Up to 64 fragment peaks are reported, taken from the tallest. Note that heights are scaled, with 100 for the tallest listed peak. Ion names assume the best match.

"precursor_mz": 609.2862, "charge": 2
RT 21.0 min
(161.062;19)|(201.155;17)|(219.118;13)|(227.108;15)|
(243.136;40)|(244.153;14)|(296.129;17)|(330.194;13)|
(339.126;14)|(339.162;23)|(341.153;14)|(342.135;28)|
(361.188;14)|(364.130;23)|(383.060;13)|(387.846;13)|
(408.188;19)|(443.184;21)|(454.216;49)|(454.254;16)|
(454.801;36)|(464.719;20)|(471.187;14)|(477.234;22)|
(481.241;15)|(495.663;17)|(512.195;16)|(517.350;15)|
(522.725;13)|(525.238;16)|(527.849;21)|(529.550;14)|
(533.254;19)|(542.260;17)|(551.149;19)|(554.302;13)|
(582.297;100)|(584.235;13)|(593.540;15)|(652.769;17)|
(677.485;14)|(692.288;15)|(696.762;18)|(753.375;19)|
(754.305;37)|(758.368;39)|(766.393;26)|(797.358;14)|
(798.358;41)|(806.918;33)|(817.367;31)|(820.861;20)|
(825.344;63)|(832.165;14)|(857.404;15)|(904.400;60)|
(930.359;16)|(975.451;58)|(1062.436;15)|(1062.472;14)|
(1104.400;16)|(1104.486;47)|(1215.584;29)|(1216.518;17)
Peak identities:
243.136: b2
342.135: y3
443.184: y4
542.260: y5
817.367: y8
904.400: y9
975.451: y10
1104.486: y11
Possible peptides:
1. IEASSSTVTEGH [high]
Elemental formula: C49H80N14O22
Precursor error: +0.6 ppm
Cleavages seen: 7 of 11
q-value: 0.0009
Protein: Basement membrane-specific heparan sulfate proteoglycan core protein (Hspg2, E9PZ16)
Protein's organism: Mus musculus
Observed mass: 1216.558 Da
Specificity: one end was not made by the enzyme
Order not shown by the fragments: S5-T7, E10-H12

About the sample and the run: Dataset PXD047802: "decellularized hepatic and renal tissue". The sample under study is from Mus musculus. Protease for the digest: trypsin. The instrument was impact II.